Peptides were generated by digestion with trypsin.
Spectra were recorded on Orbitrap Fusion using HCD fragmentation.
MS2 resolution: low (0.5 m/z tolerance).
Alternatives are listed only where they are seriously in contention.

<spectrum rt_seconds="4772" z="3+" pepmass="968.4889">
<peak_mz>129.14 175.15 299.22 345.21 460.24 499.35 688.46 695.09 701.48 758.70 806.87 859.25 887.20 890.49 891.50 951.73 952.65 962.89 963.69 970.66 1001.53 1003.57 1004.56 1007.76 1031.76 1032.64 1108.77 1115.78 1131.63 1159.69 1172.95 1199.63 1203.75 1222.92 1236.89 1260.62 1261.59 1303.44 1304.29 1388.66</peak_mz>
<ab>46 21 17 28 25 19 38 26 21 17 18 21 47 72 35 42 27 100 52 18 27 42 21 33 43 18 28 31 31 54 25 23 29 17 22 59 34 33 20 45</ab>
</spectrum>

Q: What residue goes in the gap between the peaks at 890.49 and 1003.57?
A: The spacing comes out at 113.08. That corresponds to leucine or isoleucine (L/I), residue mass 113.08.

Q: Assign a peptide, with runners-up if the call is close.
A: {"KGISLNMEQWSQLKEQISDIDDAVR": "very high, 99%"}

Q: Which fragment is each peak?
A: 175.15 = y1; 299.22 = b3; 345.21 = y3; 460.24 = y4; 499.35 = b5; 688.46 = y6; 695.09 = y12++; 701.48 = b18+++ or b12++; 758.70 = b13++; 806.87 = y14-H2O++ or y14-NH3++; 859.25 = y15++; 887.20 = b15++; 890.49 = y8; 891.50 = y8 M+1; 962.89 = parent-H2O+++; 1001.53 = b9; 1003.57 = y9; 1004.56 = y9 M+1; 1007.76 = b17++; 1108.77 = b19++; 1131.63 = y10; 1222.92 = b21++; 1260.62 = y11; 1261.59 = y11 M+1; 1303.44 = y22++; 1388.66 = y12 or y24++

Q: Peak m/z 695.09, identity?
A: The peak at m/z 695.09 is assigned to y12++, which represents the last 12 residues (KEQISDIDDAVR), charge 2+.

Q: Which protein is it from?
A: Activated RNA polymerase II transcriptional coactivator p15 (Sub1, P11031), residues 101 to 125.

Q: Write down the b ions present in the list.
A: b3, b5, b9, b13, b15, b17, b19 and b21.